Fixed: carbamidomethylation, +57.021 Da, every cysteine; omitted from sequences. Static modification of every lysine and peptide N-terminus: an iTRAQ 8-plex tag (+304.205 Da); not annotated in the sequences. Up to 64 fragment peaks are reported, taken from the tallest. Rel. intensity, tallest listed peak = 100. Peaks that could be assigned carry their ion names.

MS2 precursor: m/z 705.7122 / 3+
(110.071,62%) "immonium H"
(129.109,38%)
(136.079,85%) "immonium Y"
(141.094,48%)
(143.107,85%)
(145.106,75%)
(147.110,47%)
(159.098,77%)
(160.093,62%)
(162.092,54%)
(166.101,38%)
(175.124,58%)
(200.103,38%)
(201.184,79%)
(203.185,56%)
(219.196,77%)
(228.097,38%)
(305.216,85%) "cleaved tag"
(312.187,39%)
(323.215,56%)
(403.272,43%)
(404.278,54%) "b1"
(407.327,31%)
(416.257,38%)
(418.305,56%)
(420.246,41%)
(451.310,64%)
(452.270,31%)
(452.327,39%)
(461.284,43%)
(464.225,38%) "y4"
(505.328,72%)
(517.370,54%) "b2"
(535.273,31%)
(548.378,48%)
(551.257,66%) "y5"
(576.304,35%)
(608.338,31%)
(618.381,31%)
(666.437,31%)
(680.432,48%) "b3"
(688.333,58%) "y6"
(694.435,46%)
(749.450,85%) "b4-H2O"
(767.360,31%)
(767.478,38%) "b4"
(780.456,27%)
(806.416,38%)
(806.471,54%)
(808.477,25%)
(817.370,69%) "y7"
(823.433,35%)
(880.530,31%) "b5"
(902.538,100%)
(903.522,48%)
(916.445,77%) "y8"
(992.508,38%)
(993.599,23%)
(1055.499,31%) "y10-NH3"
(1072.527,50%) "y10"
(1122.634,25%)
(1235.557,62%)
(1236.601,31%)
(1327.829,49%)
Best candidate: VLYSLYGVVEHSGTMR, near certain, 99%
Modifications: only the fixed ones; Chemical formula: C88[13C]7H151N24[15N]O27S; Calculated monoisotopic mass: 2114.1137 Da; Precursor mass error: +0.5 ppm; Cleavages seen: 11 of 15; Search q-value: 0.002; Protein: Ubiquitin carboxyl-terminal hydrolase 16 (Usp16, Q99LG0); Measured neutral mass: 2114.115 Da

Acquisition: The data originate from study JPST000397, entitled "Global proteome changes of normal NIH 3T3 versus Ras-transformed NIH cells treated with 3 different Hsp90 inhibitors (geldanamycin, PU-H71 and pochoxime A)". Sample: Mus musculus. Experimental condition: material: cultured fibroblast cells; time: 24 h treatment; medium: DMEM with 10% fetal bovine serum; mixed in run: normal NIH-3T3 and Ras-transformed NIH-3T3 cells treated with vehicle (DMSO), geldanamycin, PU-H71 or pochoxime A. Proteins were subjected to digestion with trypsin. Instrument = TripleTOF 5600.